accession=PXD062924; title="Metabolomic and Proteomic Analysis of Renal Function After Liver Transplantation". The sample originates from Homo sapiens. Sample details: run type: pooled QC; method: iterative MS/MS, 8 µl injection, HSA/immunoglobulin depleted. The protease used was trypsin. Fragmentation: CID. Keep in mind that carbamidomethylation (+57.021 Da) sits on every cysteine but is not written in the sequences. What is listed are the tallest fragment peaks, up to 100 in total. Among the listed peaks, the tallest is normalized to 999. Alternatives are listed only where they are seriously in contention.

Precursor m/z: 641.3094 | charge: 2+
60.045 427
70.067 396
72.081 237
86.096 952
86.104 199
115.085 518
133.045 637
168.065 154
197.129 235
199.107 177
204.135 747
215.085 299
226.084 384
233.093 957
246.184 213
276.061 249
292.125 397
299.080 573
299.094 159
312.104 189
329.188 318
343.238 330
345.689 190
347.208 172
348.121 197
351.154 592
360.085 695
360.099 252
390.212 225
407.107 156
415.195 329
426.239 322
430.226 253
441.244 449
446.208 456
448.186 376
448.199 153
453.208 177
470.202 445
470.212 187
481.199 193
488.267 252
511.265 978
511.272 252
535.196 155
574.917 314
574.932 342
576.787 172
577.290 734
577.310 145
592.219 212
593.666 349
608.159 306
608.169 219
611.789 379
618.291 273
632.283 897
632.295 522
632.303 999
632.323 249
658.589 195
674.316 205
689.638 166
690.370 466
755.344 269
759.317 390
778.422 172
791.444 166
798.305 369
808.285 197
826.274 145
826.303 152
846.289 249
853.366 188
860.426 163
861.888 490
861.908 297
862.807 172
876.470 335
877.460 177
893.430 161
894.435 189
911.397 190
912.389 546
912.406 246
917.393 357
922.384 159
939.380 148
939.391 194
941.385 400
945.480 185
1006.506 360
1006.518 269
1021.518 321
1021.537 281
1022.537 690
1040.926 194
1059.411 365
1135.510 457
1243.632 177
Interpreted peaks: none
Peptide call: no confident match
Precursor neutral mass: 1280.604 Da